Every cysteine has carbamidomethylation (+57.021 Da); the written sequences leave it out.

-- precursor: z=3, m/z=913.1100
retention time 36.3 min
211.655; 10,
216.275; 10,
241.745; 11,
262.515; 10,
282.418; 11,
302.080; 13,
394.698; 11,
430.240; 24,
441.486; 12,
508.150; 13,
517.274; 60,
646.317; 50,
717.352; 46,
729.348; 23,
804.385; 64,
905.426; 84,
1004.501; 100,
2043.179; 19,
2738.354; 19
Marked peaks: 430.240 is y4 | 517.274 is y5 | 646.317 is y6 | 717.352 is y7 | 804.385 is y8 | 905.426 is y9 | 1004.501 is y10
Best match: GTTATSAQAN(deam)STPTSVASVVTSAESPASR
Match confidence: about even
Other candidates: GTTATSAQ(deam)ANSTPTSVASVVTSAESPASR, less likely
Source protein: Transcriptional repressor p66-alpha (GATAD2A, Q86YP4); Location: 316-344; Species: Homo sapiens; Observed mass: 2736.308 Da

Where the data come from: This one is from Homo sapiens. The proteins underwent trypsin digestion. The technique used to fragment the peptides was HCD.